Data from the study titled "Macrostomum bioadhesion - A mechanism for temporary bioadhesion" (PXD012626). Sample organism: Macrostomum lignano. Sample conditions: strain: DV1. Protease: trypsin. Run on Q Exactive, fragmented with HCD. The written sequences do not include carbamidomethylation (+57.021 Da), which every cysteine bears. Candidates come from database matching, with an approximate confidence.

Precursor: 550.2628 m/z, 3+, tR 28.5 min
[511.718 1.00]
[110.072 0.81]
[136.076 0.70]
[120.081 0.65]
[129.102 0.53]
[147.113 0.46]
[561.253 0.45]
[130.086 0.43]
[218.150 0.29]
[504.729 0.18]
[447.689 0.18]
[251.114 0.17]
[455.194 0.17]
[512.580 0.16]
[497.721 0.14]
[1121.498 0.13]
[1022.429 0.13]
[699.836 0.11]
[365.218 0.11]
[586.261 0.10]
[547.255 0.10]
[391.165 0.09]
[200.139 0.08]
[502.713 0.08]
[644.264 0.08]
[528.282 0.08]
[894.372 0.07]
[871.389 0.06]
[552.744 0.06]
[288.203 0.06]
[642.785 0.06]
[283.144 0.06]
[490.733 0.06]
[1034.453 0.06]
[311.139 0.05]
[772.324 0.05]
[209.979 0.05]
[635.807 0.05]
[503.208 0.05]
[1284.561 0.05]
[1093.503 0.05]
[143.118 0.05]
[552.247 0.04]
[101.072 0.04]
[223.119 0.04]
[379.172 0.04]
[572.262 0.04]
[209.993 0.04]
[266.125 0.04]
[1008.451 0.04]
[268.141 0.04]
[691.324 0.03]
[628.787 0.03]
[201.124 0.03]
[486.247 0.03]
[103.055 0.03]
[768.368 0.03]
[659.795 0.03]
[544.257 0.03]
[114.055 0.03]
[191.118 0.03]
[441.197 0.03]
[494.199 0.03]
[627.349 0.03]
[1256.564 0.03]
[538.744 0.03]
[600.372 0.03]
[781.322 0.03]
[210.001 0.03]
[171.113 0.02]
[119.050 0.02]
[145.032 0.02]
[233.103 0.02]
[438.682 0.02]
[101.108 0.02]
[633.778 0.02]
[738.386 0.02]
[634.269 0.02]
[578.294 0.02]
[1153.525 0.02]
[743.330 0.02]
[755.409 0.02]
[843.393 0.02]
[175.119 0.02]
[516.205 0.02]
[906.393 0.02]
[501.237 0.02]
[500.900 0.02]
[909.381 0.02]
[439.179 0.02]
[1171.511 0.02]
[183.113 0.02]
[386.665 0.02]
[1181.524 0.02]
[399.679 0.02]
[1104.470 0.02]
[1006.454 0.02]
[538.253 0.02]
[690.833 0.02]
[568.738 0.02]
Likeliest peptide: [+42.0106]-AHQDREDQVYFAK, confident
Chemical formula: C72H105N21O24; Theoretical neutral mass: 1647.7641 Da; Explained intensity: 79%; Bonds covered: 10 of 12; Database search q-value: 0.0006; Organism: Macrostomum lignano; Measured neutral mass: 1647.767 Da
Fragment ions: 147.113 is y1 | 218.150 is y2 | 365.218 is y3 | 183.113 is y3^2+ | 528.282 is y4 | 627.349 is y5 | 755.409 is y6 | 578.294 is y9^2+ | 635.807 is y10^2+ | 699.836 is y11^2+ | 768.368 is y12^2+ | 512.580 is y12^3+ | 114.055 is b1 | 251.114 is b2 | 379.172 is b3 | 494.199 is b4 | 894.372 is b7 | 447.689 is b7^2+ | 1022.429 is b8 | 511.718 is b8^2+ | 1121.498 is b9 | 561.253 is b9^2+ | 1284.561 is b10 | 642.785 is b10^2+ | 129.102 is y1-H2O | 130.086 is y1-NH3 | 200.139 is y2-H2O | 201.124 is y2-NH3 | 738.386 is y6-NH3 | 690.833 is y11-H2O^2+ | 691.324 is y11-NH3^2+ | 233.103 is b2-H2O | 438.682 is b7-H2O^2+ | 439.179 is b7-NH3^2+ | 502.713 is b8-H2O^2+ | 503.208 is b8-NH3^2+ | 1104.470 is b9-NH3 | 552.247 is b9-H2O^2+ | 552.744 is b9-NH3^2+ | 633.778 is b10-H2O^2+ | 634.269 is b10-NH3^2+ | 743.330 is b12-NH3^2+ | 223.119 is a2 | 1093.503 is a9 | 1256.564 is a10 | 544.257 is precursor-H2O^3+ | 266.125 is internal HQ | 283.144 is internal YF-CO | 311.139 is internal YF | 516.205 is internal DRED | 101.072 is imm Q | 101.108 is imm K | 110.072 is imm H | 120.081 is imm F | 136.076 is imm Y